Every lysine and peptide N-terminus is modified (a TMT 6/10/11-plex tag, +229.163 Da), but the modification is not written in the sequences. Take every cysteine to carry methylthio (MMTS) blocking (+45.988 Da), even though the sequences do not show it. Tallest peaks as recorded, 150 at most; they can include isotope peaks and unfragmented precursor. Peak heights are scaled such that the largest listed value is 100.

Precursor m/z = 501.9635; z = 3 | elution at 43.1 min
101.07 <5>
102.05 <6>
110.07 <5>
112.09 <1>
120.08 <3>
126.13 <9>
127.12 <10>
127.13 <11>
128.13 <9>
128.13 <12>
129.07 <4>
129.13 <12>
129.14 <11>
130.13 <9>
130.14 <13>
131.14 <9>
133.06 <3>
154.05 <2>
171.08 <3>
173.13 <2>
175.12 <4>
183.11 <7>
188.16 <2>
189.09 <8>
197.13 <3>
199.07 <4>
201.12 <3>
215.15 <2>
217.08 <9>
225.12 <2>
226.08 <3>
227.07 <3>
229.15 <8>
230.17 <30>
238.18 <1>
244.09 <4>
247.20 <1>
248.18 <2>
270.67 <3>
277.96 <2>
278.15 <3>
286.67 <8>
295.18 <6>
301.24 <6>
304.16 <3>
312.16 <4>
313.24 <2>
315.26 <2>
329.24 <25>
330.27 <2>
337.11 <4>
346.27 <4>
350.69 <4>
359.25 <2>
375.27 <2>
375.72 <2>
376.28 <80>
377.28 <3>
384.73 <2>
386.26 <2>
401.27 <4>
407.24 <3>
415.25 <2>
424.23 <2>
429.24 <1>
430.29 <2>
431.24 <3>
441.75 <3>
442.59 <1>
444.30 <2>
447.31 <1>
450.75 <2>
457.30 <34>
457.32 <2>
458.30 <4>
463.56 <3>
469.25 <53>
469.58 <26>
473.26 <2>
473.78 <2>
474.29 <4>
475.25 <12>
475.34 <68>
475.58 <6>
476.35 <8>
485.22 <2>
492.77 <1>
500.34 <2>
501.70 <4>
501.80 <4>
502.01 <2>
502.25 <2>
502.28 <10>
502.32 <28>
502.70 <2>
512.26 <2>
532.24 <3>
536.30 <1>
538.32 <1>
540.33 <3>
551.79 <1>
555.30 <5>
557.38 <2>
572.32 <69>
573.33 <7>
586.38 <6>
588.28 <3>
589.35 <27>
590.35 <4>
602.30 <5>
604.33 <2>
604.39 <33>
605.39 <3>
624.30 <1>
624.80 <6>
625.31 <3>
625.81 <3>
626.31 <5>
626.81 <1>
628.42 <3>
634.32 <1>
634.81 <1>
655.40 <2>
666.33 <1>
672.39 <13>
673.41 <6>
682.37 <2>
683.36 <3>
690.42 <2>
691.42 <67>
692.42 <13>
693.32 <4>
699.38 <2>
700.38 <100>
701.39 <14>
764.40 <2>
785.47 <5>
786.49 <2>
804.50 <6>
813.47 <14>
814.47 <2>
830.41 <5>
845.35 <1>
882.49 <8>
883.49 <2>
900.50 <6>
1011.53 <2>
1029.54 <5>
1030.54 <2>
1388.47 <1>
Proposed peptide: VQDQLSEVK 99%
Monoisotopic mass: 1502.8710 Da
Explained intensity: 67%
Bonds covered: 8 of 8
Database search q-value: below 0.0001
Measured neutral mass: 1502.869 Da
Residues whose order the peaks leave open: none
Peak identities: 376.28 y1+, 475.34 y2+, 238.18 y2++, 604.39 y3+, 691.42 y4+, 804.50 y5+, 329.24 b1+, 457.30 b2+, 572.32 b3+, 700.38 b4+, 813.47 b5+, 900.50 b6+, 1029.54 b7+, 359.25 y1-NH3+, 586.38 y3-H2O+, 673.41 y4-H2O+, 786.49 y5-H2O+, 555.30 b3-NH3+, 682.37 b4-H2O+, 683.36 b4-NH3+, 882.49 b6-H2O+, 1011.53 b7-H2O+, 301.24 a1+, 672.39 a4+, 785.47 a5+, 173.13 int LS-CO, 183.11 int LS-H2O, 189.09 int SE-CO, 199.07 int SE-H2O, 201.12 int LS, 217.08 int SE, 244.09 int QD, 429.24 int LSEV, 101.07 immonium Q, 102.05 immonium E, 230.17 tag ion, 126.13 reporter ion, 127.12 reporter ion, 127.13 reporter ion, 128.13 reporter ion, 128.13 reporter ion, 129.13 reporter ion, 129.14 reporter ion, 130.13 reporter ion, 130.14 reporter ion, 131.14 reporter ion, 377.28 y1+ isotope, 458.30 b2+ isotope, 476.35 y2+ isotope, 573.33 b3+ isotope, 605.39 y3+ isotope, 692.42 y4+ isotope, 701.39 b4+ isotope, 814.47 b5+ isotope, 883.49 b6-H2O+ isotope, 1030.54 b7+ isotope

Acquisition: The sample is from Mus musculus. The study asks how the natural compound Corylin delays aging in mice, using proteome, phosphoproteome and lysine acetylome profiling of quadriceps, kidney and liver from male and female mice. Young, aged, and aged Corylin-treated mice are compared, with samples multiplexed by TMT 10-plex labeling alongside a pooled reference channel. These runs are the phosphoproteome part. Sample details: strain: C57BL/6J; material: quadriceps muscle; extract: TiO2 phosphopeptide enrichment (acetyl-lysine flow-through); sex: female; mixed groups: young, aged, aged + Corylin, pooled reference. The peptides result from digestion with trypsin. Source instrument: Orbitrap Fusion Lumos.